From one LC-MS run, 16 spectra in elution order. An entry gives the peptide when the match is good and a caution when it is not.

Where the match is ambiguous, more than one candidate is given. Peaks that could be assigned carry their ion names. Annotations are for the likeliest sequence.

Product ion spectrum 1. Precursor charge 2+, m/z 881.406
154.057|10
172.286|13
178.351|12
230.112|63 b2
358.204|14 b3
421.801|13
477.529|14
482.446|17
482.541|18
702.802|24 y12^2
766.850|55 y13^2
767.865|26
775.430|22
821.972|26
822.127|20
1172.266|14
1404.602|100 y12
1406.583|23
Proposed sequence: TQKPTAQEC[+58.0055]QQENAK
How sure: 0.60

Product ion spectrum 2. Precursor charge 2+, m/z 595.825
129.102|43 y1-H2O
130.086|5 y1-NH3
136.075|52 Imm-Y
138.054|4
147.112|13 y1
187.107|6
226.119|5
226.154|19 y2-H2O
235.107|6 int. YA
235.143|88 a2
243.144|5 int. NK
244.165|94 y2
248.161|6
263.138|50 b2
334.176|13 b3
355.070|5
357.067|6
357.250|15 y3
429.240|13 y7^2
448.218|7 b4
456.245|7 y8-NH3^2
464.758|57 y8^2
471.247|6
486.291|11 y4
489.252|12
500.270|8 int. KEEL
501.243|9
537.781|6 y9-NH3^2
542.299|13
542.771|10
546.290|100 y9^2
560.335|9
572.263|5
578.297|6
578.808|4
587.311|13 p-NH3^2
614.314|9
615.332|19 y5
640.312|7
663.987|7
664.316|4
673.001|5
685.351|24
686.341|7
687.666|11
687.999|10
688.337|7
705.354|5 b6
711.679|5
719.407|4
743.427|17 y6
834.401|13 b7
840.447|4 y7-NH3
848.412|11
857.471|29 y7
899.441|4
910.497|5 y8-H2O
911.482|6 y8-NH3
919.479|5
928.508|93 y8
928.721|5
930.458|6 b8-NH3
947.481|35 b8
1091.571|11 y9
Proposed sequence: VYANKEELPK
How sure: 0.99
PTMs: none
Intensity explained: 79%
Order not shown by the fragments: none

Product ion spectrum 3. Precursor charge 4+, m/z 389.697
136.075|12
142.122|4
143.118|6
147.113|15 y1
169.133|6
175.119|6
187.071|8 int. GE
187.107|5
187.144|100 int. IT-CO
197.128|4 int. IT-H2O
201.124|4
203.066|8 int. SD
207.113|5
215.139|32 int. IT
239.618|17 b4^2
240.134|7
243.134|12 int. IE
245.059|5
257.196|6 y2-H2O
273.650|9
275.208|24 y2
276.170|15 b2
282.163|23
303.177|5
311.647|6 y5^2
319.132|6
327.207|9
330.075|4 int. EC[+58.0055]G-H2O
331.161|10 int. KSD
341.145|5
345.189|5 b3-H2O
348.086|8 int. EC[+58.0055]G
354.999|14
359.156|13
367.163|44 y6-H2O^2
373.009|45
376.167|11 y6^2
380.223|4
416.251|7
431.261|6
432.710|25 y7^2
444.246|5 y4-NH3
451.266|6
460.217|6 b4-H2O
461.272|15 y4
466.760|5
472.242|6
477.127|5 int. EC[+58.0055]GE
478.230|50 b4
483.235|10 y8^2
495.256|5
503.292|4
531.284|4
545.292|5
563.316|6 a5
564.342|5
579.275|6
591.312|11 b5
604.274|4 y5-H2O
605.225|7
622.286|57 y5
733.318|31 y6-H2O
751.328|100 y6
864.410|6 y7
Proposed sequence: FKSDITIEC[+58.0055]GEKK
How sure: 0.90

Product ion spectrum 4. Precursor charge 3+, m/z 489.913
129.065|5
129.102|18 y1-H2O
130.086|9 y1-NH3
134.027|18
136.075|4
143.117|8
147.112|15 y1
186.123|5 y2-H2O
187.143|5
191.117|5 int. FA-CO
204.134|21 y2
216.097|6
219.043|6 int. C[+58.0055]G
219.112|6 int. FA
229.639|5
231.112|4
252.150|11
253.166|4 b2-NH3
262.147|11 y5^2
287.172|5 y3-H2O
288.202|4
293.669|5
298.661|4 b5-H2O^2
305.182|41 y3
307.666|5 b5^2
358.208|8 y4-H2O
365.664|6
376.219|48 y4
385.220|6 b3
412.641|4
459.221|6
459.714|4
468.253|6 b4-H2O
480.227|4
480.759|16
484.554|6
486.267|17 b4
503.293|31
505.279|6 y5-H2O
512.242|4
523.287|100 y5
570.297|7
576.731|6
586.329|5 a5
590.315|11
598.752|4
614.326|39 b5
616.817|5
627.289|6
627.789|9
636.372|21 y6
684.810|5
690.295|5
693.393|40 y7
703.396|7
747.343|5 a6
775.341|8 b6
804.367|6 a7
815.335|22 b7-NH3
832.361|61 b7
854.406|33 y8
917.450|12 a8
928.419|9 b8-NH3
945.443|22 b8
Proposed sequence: LRDTQC[+58.0055]GLFATGK
How sure: 0.90

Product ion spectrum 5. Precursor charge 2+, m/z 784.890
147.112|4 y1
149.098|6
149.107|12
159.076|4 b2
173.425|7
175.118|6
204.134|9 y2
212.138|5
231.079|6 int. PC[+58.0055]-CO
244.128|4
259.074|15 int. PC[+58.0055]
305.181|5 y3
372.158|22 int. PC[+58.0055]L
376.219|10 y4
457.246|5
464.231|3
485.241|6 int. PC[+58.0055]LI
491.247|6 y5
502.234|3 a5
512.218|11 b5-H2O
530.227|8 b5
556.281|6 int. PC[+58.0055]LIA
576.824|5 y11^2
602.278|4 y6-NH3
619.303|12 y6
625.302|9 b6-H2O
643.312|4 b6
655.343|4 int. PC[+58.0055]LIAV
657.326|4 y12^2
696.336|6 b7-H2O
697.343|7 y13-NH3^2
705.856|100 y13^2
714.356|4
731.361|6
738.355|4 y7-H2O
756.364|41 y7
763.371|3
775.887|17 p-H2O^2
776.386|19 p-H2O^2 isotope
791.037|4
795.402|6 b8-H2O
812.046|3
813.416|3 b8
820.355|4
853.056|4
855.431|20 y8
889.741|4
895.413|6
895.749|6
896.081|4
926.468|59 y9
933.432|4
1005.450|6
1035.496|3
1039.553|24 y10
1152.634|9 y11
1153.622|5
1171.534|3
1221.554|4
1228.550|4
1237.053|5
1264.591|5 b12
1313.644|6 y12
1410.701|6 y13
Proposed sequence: GTPC[+58.0055]LIAVHQDATGK
How sure: 0.90

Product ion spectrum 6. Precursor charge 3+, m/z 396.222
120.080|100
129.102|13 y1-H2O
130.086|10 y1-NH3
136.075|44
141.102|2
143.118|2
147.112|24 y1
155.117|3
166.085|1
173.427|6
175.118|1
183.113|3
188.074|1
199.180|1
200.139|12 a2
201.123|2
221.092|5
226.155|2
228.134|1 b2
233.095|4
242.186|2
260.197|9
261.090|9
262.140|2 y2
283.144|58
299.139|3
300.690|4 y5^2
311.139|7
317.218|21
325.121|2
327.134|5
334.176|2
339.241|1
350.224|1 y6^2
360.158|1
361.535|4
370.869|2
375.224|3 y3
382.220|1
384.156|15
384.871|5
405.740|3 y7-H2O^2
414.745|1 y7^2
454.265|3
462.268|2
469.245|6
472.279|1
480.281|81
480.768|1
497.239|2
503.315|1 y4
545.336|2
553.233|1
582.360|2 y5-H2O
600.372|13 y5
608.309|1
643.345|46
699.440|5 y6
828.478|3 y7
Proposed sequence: NIMEVPKLDK
How sure: 0.99
PTMs: none
Intensity explained: 17%
Order not shown by the fragments: N1-I2

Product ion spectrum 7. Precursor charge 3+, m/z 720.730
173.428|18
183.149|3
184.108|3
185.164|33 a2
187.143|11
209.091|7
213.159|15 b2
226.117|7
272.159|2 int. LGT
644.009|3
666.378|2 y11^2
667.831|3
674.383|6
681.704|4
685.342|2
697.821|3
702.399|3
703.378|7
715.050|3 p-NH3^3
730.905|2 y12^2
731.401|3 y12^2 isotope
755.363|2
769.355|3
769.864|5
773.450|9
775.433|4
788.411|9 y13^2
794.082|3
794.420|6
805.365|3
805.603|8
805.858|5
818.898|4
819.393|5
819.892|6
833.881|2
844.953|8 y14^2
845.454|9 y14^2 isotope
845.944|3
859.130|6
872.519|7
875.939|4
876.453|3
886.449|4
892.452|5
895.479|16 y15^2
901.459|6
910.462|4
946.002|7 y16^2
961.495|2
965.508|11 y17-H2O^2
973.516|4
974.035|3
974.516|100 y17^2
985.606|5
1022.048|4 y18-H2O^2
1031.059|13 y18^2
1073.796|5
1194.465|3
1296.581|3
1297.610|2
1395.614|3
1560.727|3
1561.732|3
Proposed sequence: VLGTTLDESRVTIEEEKLK
How sure: 0.99
PTMs: none
Intensity explained: 51%
Order not shown by the fragments: S9-K19

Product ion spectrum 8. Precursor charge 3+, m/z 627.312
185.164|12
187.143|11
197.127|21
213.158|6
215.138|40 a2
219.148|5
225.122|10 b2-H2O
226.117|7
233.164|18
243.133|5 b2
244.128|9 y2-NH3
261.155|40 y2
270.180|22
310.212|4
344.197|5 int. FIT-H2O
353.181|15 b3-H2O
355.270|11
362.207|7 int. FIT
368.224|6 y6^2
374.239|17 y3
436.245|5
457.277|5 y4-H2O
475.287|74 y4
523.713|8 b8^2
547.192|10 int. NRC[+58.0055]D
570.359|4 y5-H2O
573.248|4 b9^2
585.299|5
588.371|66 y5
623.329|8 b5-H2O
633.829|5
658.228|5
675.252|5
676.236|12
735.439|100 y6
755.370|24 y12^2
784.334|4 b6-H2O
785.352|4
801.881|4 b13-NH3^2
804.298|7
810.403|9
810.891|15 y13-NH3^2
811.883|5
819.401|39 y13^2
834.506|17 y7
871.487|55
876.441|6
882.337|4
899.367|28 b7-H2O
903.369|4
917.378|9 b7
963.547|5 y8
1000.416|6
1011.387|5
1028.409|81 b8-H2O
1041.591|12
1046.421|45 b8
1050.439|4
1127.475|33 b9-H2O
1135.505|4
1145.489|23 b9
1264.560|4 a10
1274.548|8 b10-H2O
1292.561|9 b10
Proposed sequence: ELQNRC[+58.0055]DEVFITLNK
How sure: 0.90

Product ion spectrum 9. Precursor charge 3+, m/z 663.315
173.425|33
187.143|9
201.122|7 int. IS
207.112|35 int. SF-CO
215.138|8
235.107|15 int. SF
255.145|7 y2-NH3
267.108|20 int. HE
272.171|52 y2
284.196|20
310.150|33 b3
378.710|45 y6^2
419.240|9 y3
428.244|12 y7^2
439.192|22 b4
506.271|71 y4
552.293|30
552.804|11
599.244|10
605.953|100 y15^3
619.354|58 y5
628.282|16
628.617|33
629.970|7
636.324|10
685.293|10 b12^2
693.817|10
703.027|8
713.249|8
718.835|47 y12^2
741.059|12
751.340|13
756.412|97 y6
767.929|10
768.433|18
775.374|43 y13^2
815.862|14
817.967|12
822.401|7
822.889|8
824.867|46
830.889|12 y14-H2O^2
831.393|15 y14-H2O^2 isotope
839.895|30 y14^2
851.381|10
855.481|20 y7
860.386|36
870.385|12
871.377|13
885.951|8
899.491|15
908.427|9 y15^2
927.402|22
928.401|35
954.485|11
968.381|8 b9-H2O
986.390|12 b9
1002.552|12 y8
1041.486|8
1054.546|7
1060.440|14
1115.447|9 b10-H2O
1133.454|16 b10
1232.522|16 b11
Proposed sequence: TAHELGC[+58.0055]DTFVHISFPR
How sure: 0.90

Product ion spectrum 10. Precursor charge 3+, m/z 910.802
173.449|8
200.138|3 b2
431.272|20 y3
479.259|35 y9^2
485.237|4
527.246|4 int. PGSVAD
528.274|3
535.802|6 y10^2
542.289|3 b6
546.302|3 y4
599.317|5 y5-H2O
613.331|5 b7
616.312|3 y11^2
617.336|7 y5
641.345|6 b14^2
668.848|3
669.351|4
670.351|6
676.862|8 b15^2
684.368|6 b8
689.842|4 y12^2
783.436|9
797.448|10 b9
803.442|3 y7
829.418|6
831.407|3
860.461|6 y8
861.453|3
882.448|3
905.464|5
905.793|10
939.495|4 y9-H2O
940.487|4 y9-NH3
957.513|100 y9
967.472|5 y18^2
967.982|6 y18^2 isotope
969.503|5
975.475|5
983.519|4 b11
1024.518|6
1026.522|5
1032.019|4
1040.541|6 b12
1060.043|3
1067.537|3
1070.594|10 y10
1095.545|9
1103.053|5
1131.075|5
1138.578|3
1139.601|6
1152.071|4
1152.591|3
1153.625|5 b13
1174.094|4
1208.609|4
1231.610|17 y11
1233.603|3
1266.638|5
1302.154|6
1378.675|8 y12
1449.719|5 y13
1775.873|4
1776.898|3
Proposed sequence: KAAEAAAAIGEGLQAFC[+58.0055]IPGSVADQRK
How sure: 0.90

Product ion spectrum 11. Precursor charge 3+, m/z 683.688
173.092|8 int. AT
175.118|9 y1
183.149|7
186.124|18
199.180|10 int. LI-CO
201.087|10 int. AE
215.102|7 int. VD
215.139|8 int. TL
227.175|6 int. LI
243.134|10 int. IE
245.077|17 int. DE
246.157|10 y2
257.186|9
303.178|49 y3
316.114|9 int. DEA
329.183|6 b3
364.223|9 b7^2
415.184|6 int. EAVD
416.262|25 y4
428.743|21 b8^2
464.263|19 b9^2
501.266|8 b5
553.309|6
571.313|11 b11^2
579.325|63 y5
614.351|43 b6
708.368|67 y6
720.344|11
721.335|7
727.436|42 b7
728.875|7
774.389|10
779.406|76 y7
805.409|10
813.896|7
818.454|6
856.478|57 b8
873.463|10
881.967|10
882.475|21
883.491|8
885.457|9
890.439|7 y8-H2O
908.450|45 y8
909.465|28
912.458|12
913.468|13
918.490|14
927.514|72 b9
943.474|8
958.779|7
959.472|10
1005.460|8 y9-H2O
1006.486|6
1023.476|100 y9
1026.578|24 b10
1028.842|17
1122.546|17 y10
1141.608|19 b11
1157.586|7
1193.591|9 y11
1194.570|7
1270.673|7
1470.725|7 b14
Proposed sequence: KAEATLIEAVDEAEYLGAR
How sure: 0.99
PTMs: none
Intensity explained: 76%
Order not shown by the fragments: K1-E3, A4-T5

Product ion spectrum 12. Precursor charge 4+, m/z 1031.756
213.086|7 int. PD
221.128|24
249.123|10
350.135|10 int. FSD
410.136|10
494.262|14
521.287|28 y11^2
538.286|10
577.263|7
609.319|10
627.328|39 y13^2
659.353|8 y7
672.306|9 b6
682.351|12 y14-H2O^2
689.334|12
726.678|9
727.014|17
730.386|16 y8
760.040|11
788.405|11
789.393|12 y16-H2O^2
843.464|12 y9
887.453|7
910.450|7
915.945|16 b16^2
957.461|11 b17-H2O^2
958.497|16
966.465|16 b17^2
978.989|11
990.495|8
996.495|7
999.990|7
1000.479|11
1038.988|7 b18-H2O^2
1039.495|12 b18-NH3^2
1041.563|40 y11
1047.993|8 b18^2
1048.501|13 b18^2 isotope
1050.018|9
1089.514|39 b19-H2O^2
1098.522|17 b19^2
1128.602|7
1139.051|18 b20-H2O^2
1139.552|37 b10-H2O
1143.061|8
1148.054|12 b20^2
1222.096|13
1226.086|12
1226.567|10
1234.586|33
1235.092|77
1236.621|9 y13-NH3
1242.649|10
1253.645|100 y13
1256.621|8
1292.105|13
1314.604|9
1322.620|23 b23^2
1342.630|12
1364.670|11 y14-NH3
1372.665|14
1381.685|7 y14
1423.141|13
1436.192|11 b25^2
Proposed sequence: NGYTHVITDRLNEM(ox)GLTYTVFSDVQPDPTLANAQAGAK
How sure: 0.90
PTMs: oxidation on M14
Intensity explained: 54%
Order not shown by the fragments: N1-V6, I7-L16, F21-D23, P26-D27, P28-T29, N32-K38

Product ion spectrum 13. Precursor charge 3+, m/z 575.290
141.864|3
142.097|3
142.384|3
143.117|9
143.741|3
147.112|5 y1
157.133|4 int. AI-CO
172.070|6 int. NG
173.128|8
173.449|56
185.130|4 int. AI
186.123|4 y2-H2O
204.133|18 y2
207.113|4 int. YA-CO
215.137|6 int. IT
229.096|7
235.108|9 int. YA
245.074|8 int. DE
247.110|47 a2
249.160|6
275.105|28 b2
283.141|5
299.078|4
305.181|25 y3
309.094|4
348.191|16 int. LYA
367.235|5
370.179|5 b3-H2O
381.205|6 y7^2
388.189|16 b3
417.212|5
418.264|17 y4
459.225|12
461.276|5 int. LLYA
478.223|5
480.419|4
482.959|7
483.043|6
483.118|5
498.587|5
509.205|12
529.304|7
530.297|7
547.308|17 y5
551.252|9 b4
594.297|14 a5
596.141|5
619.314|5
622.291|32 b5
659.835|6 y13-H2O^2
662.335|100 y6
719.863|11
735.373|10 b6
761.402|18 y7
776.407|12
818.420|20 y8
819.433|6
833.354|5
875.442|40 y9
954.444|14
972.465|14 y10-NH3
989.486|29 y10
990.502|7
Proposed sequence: C[+58.0055]LLYAINGGVDEITGK
How sure: 0.90

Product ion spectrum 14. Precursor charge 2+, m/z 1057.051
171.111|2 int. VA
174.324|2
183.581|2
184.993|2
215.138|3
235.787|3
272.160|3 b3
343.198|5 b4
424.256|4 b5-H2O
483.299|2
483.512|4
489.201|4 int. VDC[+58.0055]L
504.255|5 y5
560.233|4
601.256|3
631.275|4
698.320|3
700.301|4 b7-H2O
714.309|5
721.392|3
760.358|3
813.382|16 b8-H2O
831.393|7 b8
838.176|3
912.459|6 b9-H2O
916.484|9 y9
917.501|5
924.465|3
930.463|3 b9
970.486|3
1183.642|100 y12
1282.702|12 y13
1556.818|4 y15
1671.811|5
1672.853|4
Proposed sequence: TVAAVDC[+58.0055]LVPGIGEIIGGSQR
How sure: 0.90

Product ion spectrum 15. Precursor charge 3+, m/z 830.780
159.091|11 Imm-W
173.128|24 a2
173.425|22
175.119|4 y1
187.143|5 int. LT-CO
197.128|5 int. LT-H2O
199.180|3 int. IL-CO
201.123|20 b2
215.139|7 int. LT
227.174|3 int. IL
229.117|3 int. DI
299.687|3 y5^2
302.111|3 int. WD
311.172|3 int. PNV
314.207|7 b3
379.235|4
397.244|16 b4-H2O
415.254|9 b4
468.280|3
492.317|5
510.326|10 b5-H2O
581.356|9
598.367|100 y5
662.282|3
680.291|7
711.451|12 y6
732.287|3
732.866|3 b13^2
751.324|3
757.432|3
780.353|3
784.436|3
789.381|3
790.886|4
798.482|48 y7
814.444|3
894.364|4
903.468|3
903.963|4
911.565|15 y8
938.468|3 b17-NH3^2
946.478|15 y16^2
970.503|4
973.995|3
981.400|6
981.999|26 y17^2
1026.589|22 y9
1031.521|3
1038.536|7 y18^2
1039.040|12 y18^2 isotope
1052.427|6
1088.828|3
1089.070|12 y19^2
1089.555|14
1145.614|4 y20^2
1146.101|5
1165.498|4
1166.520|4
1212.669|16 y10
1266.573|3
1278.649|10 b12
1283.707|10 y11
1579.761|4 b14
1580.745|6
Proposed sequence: SILTLASYDDKAWDISIPNVLR
How sure: 0.99
PTMs: none
Intensity explained: 75%
Order not shown by the fragments: S1-I2, S7-K11, P18-L21

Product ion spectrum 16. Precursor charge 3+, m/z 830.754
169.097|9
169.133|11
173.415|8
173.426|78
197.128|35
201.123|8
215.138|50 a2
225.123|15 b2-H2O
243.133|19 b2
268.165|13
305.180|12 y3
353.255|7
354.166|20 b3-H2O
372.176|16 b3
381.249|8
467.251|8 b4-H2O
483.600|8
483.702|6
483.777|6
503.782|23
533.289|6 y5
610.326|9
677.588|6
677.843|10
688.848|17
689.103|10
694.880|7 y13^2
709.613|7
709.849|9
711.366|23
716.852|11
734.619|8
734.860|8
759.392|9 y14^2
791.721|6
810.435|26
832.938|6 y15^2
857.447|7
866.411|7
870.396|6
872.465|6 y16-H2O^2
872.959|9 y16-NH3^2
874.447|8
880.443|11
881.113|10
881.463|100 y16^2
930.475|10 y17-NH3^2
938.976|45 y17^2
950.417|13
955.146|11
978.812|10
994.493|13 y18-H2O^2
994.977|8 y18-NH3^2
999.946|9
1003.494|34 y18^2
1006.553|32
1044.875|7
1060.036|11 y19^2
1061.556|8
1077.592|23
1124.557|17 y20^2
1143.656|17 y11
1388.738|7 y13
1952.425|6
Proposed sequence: EIELEDPFENMGAQLIKEVASK
How sure: 0.99
PTMs: none
Intensity explained: 45%
Order not shown by the fragments: E1-I2, N10-M11, G12-K17, E18-V19, A20-K22

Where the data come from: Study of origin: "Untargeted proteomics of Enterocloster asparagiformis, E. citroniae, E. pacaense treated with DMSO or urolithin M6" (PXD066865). Sample details: material: cell lysate; treatment: vehicle (DMSO); time: 4 h. Proteins were cut into peptides with trypsin. Note that the instrument was Orbitrap Fusion.